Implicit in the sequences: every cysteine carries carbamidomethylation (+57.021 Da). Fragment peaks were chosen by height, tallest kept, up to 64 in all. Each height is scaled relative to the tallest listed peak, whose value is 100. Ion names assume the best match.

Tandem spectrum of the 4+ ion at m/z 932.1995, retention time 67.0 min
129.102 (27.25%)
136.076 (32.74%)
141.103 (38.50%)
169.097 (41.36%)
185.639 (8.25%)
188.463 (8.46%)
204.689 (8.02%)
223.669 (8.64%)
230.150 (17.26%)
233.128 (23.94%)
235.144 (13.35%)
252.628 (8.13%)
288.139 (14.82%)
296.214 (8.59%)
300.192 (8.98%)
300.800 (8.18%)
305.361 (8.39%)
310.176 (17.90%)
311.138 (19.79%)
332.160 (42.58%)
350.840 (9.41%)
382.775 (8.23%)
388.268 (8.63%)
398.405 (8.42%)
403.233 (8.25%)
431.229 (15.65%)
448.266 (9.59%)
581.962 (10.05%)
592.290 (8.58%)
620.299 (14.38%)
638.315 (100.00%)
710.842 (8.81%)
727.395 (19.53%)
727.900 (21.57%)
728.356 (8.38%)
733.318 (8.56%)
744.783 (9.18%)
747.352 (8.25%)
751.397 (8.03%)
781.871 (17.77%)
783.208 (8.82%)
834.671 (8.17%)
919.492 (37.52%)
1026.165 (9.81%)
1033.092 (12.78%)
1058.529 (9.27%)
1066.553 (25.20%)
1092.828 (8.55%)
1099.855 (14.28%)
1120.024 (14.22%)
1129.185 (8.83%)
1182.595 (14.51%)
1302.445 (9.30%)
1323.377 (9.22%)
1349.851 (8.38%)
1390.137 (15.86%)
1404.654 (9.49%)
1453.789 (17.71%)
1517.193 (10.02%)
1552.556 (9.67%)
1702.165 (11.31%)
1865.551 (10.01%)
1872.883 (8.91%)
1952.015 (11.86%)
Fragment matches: y2 +YK (310.176), y6 (638.315), y7 +L (751.397), y9 +PA (919.492), y10 +F (1066.553), y20(2+) (1120.024), b2 +AP (169.097), b3 +Y (332.160), b4 +V (431.229), y1-H2O (129.102), y6-H2O (620.299), a2 (141.103), a4 (403.233), VGM internal (288.139), imm. Y (136.076)
Top candidate: APYVGMVTKPANEQSQDFSIHNEDFPALPGSSYK picked at isotope +1, favoured, 80%
Precursor neutral mass: 3724.769 Da (M+1 peak)

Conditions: Species sampled: Homo sapiens. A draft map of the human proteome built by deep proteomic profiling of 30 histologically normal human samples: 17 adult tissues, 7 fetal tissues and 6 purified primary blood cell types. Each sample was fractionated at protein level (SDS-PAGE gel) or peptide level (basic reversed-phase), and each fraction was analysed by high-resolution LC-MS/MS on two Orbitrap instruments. Experimental condition: clinical group: histologically normal; time: adult; material: pancreas; extract: basic reversed-phase peptide fractionation; method: basic reversed-phase fractionation, LTQ Orbitrap Elite; fraction: 16. The proteins underwent trypsin digestion. The fragments were produced by HCD.